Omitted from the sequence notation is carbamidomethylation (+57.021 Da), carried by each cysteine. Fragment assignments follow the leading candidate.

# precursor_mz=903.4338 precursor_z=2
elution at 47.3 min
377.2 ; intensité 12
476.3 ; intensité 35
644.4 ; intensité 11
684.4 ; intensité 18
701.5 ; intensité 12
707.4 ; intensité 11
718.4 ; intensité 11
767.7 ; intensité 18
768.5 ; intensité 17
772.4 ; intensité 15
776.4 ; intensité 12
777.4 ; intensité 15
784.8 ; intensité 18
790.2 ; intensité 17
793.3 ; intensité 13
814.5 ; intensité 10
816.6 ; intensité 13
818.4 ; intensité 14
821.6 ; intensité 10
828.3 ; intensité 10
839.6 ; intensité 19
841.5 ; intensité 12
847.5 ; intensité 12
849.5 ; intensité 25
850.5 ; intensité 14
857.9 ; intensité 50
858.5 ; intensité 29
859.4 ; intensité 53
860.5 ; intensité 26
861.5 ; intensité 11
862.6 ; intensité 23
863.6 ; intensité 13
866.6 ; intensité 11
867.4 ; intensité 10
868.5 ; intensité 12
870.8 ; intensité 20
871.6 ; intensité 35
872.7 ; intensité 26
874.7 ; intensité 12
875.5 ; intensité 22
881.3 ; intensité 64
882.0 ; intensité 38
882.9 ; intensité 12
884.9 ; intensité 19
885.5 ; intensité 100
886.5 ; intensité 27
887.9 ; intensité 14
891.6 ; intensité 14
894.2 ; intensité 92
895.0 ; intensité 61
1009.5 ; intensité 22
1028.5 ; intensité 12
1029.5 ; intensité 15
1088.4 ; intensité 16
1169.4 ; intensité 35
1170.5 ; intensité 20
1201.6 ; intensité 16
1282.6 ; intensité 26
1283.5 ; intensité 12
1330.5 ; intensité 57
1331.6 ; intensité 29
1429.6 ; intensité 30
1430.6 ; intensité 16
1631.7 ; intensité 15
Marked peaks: 476.3 (y_4) | 718.4 (y_6) | 849.5 (y_7) | 1009.5 (y_8) | 1169.4 (y_9) | 1282.6 (y_10) | 1429.6 (y_11) | 793.3 (y_12++) | 377.2 (b_3) | 1088.4 (b_8) | 1201.6 (b_9) | 1330.5 (b_10) | 1631.7 (b_13) | 816.6 (b_13++) | 894.2 (precursor-H2O++) | 850.5 (y_7 isotope) | 1170.5 (y_9 isotope) | 1283.5 (y_10 isotope) | 1331.6 (b_10 isotope) | 1430.6 (y_11 isotope)
Peptide call: YGRFLCCMLETVTR
Confidence: 99%
Mods: only the fixed ones
Share of listed intensity explained: 34%
Cleavages seen: 10 of 13
Measured neutral mass: 1804.853 Da

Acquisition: Conditions of this sample: run type: standard; material: synthetic tryptic peptide pool. Spectra were acquired by CID fragmentation; the instrument was Orbitrap Fusion ETD. The fragment scans are low resolution (about ±0.5 m/z). The sample consists of synthetic peptides.